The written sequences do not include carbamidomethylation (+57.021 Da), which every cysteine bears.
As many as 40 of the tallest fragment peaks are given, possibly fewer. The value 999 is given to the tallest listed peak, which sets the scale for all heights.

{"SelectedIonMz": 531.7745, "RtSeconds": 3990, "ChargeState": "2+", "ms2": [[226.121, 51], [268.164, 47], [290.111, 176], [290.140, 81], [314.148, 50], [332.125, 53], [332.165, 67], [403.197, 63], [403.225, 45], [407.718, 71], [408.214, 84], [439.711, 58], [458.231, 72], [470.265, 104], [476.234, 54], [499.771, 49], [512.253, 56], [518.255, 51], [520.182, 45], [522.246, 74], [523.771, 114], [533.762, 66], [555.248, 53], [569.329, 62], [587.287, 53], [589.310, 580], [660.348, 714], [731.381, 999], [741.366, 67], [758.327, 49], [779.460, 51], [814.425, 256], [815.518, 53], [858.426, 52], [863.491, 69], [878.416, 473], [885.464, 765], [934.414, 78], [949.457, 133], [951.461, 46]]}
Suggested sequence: LAM[Oxidation]AAWLDR
P(correct): 0.99
Mass error: +1.5 ppm
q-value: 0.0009
Protein's organism: Flavobacterium johnsoniae
Measured neutral mass: 1061.534 Da
Cleavage: one end was not made by the enzyme
Peak labels: y3 (403.225), y4 (589.310), y5 (660.348), y6 (731.381), y7 (878.416), y7^2 (439.711), y8 (949.457), b3 (332.165), b4 (403.197), b3-64 (268.164), b3-18 (314.148), parent-64^2 (499.771)

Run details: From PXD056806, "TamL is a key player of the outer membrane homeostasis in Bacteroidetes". The sample derives from Flavobacterium johnsoniae. Conditions of this sample: medium: CYE medium. Cleaved with trypsin. What were the spectra measured on? timsTOF Pro.